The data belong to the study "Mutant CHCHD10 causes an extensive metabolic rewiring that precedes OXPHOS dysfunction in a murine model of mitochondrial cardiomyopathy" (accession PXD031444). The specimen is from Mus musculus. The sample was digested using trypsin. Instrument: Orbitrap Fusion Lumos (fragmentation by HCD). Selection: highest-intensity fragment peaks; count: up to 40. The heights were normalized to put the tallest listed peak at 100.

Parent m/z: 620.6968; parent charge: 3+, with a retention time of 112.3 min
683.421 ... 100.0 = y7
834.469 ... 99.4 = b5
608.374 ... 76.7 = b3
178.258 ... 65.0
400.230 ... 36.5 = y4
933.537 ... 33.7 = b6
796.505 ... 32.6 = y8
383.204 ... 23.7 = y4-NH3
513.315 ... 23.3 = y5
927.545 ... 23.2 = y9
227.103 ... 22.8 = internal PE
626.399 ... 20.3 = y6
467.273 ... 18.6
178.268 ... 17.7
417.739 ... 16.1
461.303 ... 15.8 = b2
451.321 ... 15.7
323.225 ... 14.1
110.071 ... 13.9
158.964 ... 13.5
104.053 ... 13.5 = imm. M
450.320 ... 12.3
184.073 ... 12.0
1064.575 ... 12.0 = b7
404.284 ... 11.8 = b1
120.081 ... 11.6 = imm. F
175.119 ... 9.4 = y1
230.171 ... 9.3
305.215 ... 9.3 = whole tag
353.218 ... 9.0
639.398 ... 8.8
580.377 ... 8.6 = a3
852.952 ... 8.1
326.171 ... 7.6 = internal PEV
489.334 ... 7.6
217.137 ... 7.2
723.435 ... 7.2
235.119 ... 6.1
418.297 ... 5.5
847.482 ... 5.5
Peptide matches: {"(tmtpro)-VGFPEVMLGILPGAR": "confident, 99%"}
Molecular formula: C80[13C]7H143N19[15N]2O21S
Monoisotopic mass: 1859.0664 Da
Mass error: +1.2 ppm
Cleavages seen: 11 of 14
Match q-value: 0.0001
Protein match: Peroxisomal bifunctional enzyme (Ehhadh, Q9DBM2)
Organism: Mus musculus
Observed mass: 1859.069 Da